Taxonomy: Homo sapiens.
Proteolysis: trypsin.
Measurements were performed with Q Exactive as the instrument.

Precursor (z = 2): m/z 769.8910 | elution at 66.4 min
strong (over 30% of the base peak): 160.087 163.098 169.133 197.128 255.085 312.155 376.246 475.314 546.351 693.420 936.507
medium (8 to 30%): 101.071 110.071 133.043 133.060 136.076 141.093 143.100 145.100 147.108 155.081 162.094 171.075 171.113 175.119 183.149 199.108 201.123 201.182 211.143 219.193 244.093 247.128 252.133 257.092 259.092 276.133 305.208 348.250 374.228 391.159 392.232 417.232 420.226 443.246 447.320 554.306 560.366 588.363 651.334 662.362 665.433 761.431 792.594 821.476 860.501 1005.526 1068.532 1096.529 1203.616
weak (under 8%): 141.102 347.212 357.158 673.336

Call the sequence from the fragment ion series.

The precursor ion (m/z 769.8910, charge 2+) has a neutral mass of 1537.767 Da.

b ions, from the N-terminus, starting at a proton (1.007):
b1 376.246: +375.239 = A with the terminal +304.21
b2 475.314: +99.068 = V
b3 546.351: +71.037 = A
b4 693.420: +147.069 = F
b5 821.476: +128.056 = Q
b6 936.507: +115.031 = D
b7 1096.529: +160.022 = C(+57.02)
From the final b ion to the whole peptide (MH+ minus water): 424.24 = a gap, not read here

Partial sequence: [+304.2054]-AVAFQDC[+57.0215]<424.24>.

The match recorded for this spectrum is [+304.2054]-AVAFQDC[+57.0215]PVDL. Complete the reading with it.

424.24 = PVDL (calculated 424.232)
Peptide mass: 1537.775 Da (calculated).

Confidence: confident
Identified fragments: 101.071 = immonium Q, 133.043 = immonium C(cam), 247.128 = y2+, 305.208 = whole tag, 312.155 = int PVD, 348.250 = a1+, 357.158 = int C[+57.0215]PV, 376.246 = b1+, 391.159 = int FQD, 443.246 = y4+, 447.320 = a2+, 475.314 = b2+, 546.351 = b3+, 693.420 = b4+, 821.476 = b5+, 936.507 = b6+, 1068.532 = a7+, 1096.529 = b7+